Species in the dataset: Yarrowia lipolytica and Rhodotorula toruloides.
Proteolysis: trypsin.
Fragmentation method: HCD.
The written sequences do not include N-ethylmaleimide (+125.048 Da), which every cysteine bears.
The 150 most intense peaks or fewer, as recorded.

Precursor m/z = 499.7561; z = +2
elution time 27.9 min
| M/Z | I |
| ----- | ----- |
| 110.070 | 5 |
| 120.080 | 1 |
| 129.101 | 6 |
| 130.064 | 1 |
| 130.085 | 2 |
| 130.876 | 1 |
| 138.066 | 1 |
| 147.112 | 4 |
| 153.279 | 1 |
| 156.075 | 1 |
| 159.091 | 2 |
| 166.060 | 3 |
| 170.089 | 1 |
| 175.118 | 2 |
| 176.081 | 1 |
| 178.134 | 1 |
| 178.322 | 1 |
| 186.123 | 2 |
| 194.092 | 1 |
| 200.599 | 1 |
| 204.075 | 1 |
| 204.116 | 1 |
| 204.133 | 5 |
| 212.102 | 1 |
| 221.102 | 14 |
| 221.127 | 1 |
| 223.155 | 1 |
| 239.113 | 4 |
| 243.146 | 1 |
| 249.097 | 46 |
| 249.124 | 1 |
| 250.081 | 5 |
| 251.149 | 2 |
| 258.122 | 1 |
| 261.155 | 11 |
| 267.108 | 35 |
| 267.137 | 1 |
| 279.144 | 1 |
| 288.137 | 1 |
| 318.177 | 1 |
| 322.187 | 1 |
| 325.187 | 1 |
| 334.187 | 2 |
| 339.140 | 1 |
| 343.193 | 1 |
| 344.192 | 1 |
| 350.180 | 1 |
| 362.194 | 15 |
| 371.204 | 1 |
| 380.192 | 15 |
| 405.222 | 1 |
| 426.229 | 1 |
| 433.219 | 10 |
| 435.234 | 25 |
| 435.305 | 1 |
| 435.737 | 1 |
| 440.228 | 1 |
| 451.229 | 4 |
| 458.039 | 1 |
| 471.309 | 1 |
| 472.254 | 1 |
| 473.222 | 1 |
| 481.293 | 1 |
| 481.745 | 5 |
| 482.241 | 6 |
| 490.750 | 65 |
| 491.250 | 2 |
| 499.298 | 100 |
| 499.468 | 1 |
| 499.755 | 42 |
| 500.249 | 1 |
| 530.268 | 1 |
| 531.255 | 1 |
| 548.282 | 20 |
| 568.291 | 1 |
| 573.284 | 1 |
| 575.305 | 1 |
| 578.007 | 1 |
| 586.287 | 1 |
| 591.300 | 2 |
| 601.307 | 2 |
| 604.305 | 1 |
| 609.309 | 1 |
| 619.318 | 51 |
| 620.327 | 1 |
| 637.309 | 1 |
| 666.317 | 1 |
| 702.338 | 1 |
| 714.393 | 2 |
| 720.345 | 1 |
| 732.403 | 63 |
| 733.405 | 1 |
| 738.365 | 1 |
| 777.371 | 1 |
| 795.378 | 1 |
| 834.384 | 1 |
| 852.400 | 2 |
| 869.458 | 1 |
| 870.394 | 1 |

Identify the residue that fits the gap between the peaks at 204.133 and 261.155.
The gap comes to 57.022. The residue that fits is glycine (G), residue mass 57.021.

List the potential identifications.
1. EHLAWTGGK (0.99)

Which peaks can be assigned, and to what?
490.750 (p-H2O^2+), 732.403 (y(7)), 619.318 (y(6)), 249.097 (b(2)-H2O), 499.755 (p^2+), 267.108 (b(2)), 435.234 (y(8)^2+), 548.282 (y(5)), 380.192 (b(3)), 261.155 (y(3)), 433.219 (b(4)-H2O), 129.101 (y(1)-H2O), 204.133 (y(2)), 110.070 (Imm-H), 147.112 (y(1)), 239.113 (a(2)), 451.229 (b(4)), 251.149 (HL internal), 852.400 (b(8)), 186.123 (y(2)-H2O), 714.393 (y(7)-H2O), 159.091 (Imm-W), 491.250 (p-H2O^2+ 13C), 601.307 (y(6)-H2O), 130.085 (y(1)-NH3), 720.345 (b(6)-H2O), 834.384 (b(8)-H2O), 223.155 (HL-CO internal), 733.405 (y(7) 13C), 344.192 (y(4)-H2O), 609.309 (a(5)), 637.309 (b(5)), 530.268 (y(5)-H2O), 869.458 (y(8)), 795.378 (b(7)), 738.365 (b(6)), 472.254 (LAWT internal), 777.371 (b(7)-H2O), 371.204 (LAW internal), 258.122 (AW internal), 435.737 (y(8)^2+ 13C), 426.229 (y(8)-H2O^2+), 322.187 (HLA internal), 531.255 (y(5)-NH3), 243.146 (y(3)-H2O)

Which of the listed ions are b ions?
b2, b3, b4, b5, b6, b7 and b8.

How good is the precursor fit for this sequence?
theoretical_mz=499.7563; error=-0.5 ppm.

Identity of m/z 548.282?
The signal at m/z 548.282 is annotated y(5): the last 5 residues (WTGGK), charge 1+.

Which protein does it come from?
glutamine--tRNA ligase (RHTO0S_06e09406g, A0A061B4Y7, Rhodotorula toruloides), residues 248 to 256 (shared; other genes: 2).